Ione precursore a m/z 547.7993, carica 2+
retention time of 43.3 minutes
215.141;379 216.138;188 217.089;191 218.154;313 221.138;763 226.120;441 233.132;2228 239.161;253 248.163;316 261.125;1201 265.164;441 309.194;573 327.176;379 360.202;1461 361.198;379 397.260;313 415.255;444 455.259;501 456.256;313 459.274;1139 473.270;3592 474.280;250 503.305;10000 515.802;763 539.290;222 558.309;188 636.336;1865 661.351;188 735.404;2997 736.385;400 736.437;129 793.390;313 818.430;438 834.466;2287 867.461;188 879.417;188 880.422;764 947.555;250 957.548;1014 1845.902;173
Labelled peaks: y2 +TK 248.163, y4 +PQ 473.270, y5 +Y 636.336, y6 +V 735.404, y7 +V 834.466, y8 +L 947.555, y8++ 474.280, b2 +M[Oxidation]L 261.125, b3 +V 360.202, y4-H2O 455.259, a2 233.132, parent-CH4SO++ 515.802, parent-NH3++ 539.290, internal PQ 226.120
Assignment: M[Oxidation]LVVYPQTK, probability 99%
Formula: C50H83N11O14S
Monoisotopic mass: 1093.5842 Da
Precursor error: -0.1 ppm
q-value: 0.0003

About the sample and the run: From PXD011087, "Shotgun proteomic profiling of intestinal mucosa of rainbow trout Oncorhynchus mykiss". The origin of the sample is Oncorhynchus mykiss. The sample: material: posterior intestinal mucosa; treatment: mock exposure (sterile tryptic soya broth); time: 3 days post exposure; extract: FASP tryptic digest. For digestion, trypsin was used. These spectra were measured on TripleTOF 5600.